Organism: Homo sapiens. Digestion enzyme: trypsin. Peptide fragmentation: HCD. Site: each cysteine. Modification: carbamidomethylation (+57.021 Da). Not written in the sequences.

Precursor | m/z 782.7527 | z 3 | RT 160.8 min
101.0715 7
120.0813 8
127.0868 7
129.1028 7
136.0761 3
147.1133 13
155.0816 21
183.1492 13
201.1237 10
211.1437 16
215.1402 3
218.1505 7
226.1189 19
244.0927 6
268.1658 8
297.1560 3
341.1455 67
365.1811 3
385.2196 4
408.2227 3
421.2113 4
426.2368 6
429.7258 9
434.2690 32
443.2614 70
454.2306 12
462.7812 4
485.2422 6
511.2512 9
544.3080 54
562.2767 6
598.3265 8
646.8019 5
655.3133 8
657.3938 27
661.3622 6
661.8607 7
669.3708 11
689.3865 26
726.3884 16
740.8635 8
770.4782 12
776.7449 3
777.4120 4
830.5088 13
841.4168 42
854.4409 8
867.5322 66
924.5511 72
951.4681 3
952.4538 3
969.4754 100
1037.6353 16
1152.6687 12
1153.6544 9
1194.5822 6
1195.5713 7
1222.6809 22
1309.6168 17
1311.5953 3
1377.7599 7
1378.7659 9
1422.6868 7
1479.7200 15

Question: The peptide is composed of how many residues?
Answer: 23 residues.

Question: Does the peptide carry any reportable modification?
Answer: Yes. Reportable: deamidation on N1.

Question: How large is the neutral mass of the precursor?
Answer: The value is 2345.236 Da, the product of (m/z − 1.00728) and 3.

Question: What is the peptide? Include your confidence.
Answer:
- N(+0.98)LRVNAGDQPGADLGPLITPQAK (probable)

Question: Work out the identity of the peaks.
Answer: y1 (147.1133); y2 (218.1505); y4 (443.2614); y5 (544.3080); y6 (657.3938); y7 (770.4782); y8 (867.5322); y8 2+ (434.2690); y9 (924.5511); y9 2+ (462.7812); y10 (1037.6353); y11 (1152.6687); y14 (1377.7599); y14 2+ (689.3865); b3 (385.2196); b5 (598.3265); b6 (669.3708); b7 (726.3884); b8 (841.4168); b8 2+ (421.2113); b9 (969.4754); b9 2+ (485.2422); b11 2+ (562.2767); b12 (1194.5822); b13 (1309.6168); b13 2+ (655.3133); b14 (1422.6868); b15 (1479.7200); y1-H2O (129.1028); y4-NH3 (426.2368); b9-H2O (951.4681); b9-NH3 (952.4538); b13-NH3 2+ (646.8019); a2 (201.1237); parent-H2O 3+ (776.7449); int PG-CO (127.0868); int PG (155.0816); int PL-CO (183.1492); int PL (211.1437); int IT (215.1402); int QP (226.1189); int DQ (244.0927); int LGP (268.1658); int PQA (297.1560); int DQP (341.1455); int PGADL (454.2306); int PGADLG (511.2512); imm. Q (101.0715); y14 isotope (1378.7659)

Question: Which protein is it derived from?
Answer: Methylmalonate-semialdehyde/malonate-semialdehyde dehydrogenase [acylating], mitochondrial (ALDH6A1, Q02252), residues 342 to 364.

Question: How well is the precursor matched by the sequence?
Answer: The expected m/z is 782.7519, making the error +1.0 ppm.